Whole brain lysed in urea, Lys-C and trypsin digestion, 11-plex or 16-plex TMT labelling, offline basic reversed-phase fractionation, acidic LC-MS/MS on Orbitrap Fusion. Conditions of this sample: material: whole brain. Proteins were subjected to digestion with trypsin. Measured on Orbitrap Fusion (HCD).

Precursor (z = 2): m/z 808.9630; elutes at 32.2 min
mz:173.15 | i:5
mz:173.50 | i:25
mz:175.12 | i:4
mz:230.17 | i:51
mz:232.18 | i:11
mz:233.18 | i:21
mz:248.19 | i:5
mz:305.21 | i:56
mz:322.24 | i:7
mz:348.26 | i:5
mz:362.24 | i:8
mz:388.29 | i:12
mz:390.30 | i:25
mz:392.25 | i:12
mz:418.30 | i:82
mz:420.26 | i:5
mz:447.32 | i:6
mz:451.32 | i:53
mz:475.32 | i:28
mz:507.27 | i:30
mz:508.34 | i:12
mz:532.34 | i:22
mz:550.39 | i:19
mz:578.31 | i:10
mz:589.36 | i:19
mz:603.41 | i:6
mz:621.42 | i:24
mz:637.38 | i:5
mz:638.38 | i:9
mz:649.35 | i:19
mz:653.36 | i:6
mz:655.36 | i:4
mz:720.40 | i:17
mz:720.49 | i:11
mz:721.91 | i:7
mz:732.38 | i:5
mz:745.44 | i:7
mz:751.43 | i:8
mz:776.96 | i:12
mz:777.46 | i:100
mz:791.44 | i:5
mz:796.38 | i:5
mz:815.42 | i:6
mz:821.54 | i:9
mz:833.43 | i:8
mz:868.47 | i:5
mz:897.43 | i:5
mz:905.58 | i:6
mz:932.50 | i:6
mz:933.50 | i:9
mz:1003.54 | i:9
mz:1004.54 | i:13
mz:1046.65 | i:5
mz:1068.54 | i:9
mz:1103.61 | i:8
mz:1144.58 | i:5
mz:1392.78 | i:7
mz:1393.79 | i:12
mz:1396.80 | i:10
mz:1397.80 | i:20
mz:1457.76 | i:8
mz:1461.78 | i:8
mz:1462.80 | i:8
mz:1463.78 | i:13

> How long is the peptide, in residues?
A total of 10 residues.

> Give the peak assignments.
ion	m/z
y_1 +K(+304.21)	451.32
y_2 +V	550.39
y_3 +A	621.42
y_4 +V	720.49
y_5 +T	821.54
b_1 +(+304.21)-S	392.25
b_2 +D	507.27
b_3 +A	578.31
b_4 +A	649.35
b_5 +M(+15.99)	796.38
b_6 +T	897.43
y_3-H2O	603.41
y_8-CH4SO	1046.65
b_5-CH4SO	732.38
b_6-CH4SO	833.43
b_7-CH4SO	932.50
b_8-CH4SO	1003.54
precursor-CH4SO(2+)	776.96
whole tag	305.21

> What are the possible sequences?
(+304.21)-SDAAM(+15.99)TVAVK(+304.21)
Match probability: 99%

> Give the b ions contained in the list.
b1, b2, b3, b4, b5 and b6.

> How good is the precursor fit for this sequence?
The mass error is +0.9 ppm, as the calculated m/z is 808.9623.

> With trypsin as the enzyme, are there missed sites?
None were missed.